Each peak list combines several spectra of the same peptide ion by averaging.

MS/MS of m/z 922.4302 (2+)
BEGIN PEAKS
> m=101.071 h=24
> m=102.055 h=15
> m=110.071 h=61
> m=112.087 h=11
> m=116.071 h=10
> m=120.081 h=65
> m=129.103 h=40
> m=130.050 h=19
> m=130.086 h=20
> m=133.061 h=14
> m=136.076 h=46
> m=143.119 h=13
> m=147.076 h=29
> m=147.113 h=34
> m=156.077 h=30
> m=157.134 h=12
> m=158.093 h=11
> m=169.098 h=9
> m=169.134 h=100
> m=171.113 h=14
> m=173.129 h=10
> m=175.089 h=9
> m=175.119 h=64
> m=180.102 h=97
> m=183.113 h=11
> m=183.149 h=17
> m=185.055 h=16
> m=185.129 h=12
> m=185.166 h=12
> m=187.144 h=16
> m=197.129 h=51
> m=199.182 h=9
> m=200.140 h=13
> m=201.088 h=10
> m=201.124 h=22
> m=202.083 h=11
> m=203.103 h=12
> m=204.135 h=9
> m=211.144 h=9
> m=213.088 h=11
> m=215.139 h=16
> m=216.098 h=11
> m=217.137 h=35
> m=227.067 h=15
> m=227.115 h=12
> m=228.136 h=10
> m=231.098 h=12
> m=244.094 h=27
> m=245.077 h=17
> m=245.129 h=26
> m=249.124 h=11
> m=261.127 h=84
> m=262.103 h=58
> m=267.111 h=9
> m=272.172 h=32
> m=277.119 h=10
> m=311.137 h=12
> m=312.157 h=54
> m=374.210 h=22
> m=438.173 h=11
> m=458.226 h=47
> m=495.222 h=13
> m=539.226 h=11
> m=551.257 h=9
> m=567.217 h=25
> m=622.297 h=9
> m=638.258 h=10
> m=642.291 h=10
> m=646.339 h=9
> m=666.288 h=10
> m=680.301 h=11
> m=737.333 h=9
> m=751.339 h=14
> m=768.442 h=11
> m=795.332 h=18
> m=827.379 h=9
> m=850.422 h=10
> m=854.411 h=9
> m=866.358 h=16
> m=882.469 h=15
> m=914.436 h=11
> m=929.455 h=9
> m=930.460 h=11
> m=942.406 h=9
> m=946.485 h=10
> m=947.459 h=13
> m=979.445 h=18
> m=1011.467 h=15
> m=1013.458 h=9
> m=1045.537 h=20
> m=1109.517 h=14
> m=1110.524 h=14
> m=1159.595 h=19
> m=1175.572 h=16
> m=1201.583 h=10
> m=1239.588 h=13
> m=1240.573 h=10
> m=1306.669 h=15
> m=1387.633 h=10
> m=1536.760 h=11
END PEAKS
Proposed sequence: LM[+15.9949]LAN[+0.9840]GQHEVEFPVDQ (99%)
Chemical formula: C80H122N20O28S
Calculated monoisotopic mass: 1842.8458 Da
Backbone bonds with an ion: 7 of 15
From protein: L-serine dehydratase 2 (sdaB, P30744)
Position in protein: 96-111
Identified fragments:
101.07  immonium Q
102.06  immonium E
110.07  immonium H
120.08  immonium F
130.05  y(1)-NH3
147.08  y(1)
197.13  b(2)-CH4SO
244.09  y(2)-H2O
245.08  y(2)-NH3
261.13  b(2)
262.10  y(2)
312.16  internal-PVD
374.21  b(3)
438.17  internal-N[+0.9840]GQH
458.23  y(4)
495.22  internal-HEVE
947.46  b(9)-CH4SO
1011.47  b(9)
1110.52  b(10)
1175.57  b(11)-CH4SO

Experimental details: The biological source of the sample is Escherichia coli. For these spectra the fragmentation method was HCD.